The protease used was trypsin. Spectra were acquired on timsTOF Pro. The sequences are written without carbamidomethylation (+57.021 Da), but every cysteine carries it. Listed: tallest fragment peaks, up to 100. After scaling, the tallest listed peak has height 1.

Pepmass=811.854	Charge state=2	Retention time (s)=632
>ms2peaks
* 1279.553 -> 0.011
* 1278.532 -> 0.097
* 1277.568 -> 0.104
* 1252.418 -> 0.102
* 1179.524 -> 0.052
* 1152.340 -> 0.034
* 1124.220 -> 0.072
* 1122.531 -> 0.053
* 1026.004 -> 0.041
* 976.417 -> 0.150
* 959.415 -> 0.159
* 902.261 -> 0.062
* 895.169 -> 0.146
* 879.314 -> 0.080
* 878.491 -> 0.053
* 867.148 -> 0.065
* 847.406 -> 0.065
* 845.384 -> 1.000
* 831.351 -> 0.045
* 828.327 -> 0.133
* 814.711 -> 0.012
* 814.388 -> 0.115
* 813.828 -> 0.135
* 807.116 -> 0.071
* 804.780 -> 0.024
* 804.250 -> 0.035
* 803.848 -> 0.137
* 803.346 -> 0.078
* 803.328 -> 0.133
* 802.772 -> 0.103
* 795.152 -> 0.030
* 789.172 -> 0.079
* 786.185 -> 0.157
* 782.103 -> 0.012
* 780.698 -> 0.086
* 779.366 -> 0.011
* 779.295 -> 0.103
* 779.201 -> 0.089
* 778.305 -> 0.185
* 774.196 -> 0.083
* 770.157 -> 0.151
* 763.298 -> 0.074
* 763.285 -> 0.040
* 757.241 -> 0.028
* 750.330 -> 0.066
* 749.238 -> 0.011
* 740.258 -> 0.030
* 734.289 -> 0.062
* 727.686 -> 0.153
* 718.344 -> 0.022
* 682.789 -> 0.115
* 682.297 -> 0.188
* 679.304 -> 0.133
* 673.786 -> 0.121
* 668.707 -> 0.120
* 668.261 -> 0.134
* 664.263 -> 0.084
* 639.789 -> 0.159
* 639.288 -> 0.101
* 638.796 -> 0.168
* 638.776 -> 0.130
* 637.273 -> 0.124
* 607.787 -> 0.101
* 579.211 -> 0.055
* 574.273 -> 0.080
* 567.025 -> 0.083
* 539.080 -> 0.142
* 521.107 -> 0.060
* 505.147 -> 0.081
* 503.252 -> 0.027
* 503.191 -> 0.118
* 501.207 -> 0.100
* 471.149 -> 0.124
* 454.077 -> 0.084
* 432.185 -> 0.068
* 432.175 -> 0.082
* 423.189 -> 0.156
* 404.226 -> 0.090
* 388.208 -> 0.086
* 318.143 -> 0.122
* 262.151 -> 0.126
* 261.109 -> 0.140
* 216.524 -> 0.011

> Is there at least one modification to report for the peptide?
None to report.

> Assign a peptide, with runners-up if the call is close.
VCSPGYNPPSCQTR
Probability: 0.98

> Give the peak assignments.
318.143 is internal PGY, 404.226 is y3+, 423.189 is y7++, 432.185 is internal PGYN, 501.207 is b5+, 638.796 is y11++, 664.263 is b6+, 673.786 is y12-NH3++, 682.297 is y12++, 778.305 is b7+, 803.346 is precursor-NH3++, 803.848 is precursor-NH3++ M+1, 845.384 is y7+, 959.415 is y8+, 1179.524 is y10+

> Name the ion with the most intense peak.
m/z 845.384 represents y7+, namely the last 7 residues (PPSCQTR), charge 1+.